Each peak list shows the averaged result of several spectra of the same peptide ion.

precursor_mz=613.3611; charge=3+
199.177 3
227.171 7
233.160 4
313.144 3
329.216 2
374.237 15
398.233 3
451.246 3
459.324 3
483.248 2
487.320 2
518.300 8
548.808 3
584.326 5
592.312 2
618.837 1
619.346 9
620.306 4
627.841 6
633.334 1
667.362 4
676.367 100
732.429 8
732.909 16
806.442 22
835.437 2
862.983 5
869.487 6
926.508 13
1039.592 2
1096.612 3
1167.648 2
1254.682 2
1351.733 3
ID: ILFIPSAGIGHLTPVFR
Confidence: secure
Modifications: none
Calculated monoisotopic mass: 1837.0614 Da
Matched intensity: 93%
Bonds covered: 13 of 16
Residues whose order the peaks leave open: P14-R17
Assigned peaks: y13²⁺ = 676.367; y15²⁺ = 806.442; y14²⁺ = 732.909; b3 = 374.237; y8 = 926.508; y5 = 619.346; y4 = 518.300; y6 = 732.429; b2 = 227.171; y12²⁺ = 627.841; y7 = 869.487; y16²⁺ = 862.983; y11²⁺ = 584.326; y13-H2O²⁺ = 667.362; y10 = 1096.612; y13 = 1351.733; a2 = 199.177; y10²⁺ = 548.808; internal-PSAG = 313.144; a4 = 459.324; b4 = 487.320; y12 = 1254.682; y9 = 1039.592; y11 = 1167.648; internal-PSAGIG = 483.248; y12-H2O²⁺ = 618.837

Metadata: This one is from Zea mays. Peptide fragmentation: CID.